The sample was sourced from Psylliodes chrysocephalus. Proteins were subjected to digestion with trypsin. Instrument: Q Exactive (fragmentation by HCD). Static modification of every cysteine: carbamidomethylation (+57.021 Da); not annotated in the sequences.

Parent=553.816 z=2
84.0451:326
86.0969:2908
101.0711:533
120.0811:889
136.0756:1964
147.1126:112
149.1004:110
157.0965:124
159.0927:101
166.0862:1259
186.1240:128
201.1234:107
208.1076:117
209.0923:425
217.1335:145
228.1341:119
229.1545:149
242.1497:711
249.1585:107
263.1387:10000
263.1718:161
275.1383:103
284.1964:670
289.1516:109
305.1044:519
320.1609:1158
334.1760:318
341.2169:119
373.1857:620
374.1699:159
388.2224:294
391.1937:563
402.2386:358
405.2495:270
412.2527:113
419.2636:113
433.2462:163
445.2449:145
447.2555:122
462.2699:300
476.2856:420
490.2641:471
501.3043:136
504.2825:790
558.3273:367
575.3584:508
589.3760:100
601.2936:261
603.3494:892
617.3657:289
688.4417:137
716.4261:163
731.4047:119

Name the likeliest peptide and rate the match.
VGYLGLIQPF
Confidence: firm
Not ruled out: none

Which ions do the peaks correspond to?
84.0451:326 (Imm-Q-17)
86.0969:2908 (Imm-L/I)
101.0711:533 (Imm-Q)
120.0811:889 (Imm-F)
136.0756:1964 (Imm-Y)
147.1126:112 (none)
149.1004:110 (none)
157.0965:124 (b2)
159.0927:101 (none)
166.0862:1259 (y1)
186.1240:128 (none)
201.1234:107 (none)
208.1076:117 (none)
209.0923:425 (none)
217.1335:145 (none)
228.1341:119 (none)
229.1545:149 (none)
242.1497:711 (int(IQ))
249.1585:107 (none)
263.1387:10000 (y2)
263.1718:161 (none)
275.1383:103 (none)
284.1964:670 (int(LGL))
289.1516:109 (none)
305.1044:519 (none)
320.1609:1158 (b3)
334.1760:318 (int(GYL))
341.2169:119 (none)
373.1857:620 (y3-18)
374.1699:159 (y3-17)
388.2224:294 (none)
391.1937:563 (y3)
402.2386:358 (none)
405.2495:270 (a4)
412.2527:113 (int(GLIQ))
419.2636:113 (none)
433.2462:163 (b4)
445.2449:145 (none)
447.2555:122 (none)
462.2699:300 (a5)
476.2856:420 (none)
490.2641:471 (b5)
501.3043:136 (none)
504.2825:790 (y4)
558.3273:367 (none)
575.3584:508 (a6)
589.3760:100 (none)
601.2936:261 (none)
603.3494:892 (b6)
617.3657:289 (y5)
688.4417:137 (a7)
716.4261:163 (b7)
731.4047:119 (none)

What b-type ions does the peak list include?
b2, b3, b4, b5, b6 and b7.

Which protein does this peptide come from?
NADH-ubiquinone oxidoreductase chain 1 (nad1, A0A3G1GS68), residues 37 to 46.